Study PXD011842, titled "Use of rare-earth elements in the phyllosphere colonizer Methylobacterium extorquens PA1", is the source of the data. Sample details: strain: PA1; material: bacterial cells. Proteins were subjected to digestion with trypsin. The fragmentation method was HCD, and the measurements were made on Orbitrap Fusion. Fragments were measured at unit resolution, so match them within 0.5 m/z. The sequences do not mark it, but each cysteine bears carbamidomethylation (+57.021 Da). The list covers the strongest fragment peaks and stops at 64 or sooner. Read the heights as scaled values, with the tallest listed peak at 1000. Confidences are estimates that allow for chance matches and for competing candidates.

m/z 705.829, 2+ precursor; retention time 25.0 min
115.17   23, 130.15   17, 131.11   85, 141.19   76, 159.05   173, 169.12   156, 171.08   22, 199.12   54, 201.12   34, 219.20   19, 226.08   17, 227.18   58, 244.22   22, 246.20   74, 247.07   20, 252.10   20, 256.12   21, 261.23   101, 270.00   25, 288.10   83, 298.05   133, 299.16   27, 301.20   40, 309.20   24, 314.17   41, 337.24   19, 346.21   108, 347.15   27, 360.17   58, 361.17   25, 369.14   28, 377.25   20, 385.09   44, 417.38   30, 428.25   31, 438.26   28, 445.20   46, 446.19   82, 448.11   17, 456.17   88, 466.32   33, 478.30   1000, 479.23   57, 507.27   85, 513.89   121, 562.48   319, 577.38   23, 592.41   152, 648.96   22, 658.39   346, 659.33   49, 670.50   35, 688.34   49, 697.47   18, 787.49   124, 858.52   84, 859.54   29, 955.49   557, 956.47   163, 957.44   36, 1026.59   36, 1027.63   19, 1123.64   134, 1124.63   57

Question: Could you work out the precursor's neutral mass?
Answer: M = (m/z − 1.00728) × 2 = 1409.643 Da.

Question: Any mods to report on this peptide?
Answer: The answer is no.

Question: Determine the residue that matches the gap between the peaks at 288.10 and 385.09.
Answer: The spacing comes out at 96.99. That corresponds to proline (P), residue mass 97.05.

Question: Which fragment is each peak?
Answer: 478.30 is y9++, 955.49 is y9, 658.39 is y6, 562.48 is y11++, 159.05 is b2, 956.47 is y9 13C, 1123.64 is y11, 787.49 is y7, 513.89 is y10++, 456.17 is b5, 131.11 is a2, 858.52 is y8, 288.10 is b3, 446.19 is y4, 141.19 is b2-H2O, 246.20 is y2, 1124.63 is y11 13C, 659.33 is y6 13C, 385.09 is b4, 1026.59 is y10, 859.54 is y8 13C, 438.26 is b5-H2O, 270.00 is b3-H2O, 1027.63 is y10 13C

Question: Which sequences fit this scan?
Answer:
1. SAEPAPAEPDAEAR (prob. 0.99)

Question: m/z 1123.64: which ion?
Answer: That's y11 at m/z 1123.64, in other words the last 11 residues (PAPAEPDAEAR), charge 1+.

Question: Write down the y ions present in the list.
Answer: y2, y4, y6, y7, y8, y9, y10 and y11.